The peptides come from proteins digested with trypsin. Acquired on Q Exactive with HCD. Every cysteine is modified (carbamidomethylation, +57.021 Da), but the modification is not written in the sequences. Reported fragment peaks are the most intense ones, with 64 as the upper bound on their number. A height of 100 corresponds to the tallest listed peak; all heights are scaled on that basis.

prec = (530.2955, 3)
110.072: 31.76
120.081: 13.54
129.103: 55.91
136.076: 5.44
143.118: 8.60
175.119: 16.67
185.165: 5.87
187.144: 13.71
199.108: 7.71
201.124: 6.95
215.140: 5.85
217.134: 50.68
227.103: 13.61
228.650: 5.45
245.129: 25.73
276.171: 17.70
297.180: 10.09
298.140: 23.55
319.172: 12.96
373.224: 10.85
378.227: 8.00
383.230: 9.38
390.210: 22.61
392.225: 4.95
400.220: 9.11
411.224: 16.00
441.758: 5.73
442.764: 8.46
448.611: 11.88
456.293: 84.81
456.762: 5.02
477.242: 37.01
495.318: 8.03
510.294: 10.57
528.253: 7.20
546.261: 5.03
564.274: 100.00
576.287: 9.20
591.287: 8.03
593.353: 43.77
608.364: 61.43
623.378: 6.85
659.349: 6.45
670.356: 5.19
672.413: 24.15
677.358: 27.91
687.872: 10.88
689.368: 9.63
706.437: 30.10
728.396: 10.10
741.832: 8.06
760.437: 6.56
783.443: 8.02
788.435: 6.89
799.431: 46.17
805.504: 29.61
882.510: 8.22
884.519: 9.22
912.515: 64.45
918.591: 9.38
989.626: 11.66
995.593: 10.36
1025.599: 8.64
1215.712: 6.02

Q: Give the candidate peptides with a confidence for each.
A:
1. TLDRIEALLSSASGR [99%]

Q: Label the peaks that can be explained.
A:
- 175.119: y1
- 187.144: a2
- 215.140: b2
- 319.172: y3
- 390.210: y4
- 400.220: b7(2+)
- 456.762: b8(2+)
- 477.242: y5
- 546.261: y6-H2O
- 564.274: y6
- 659.349: y7-H2O
- 677.358: y7
- 687.872: y13(2+)
- 728.396: b6
- 799.431: b7
- 884.519: a8
- 912.515: b8
- 1025.599: b9

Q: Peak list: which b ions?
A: b2, b6, b7, b8 and b9.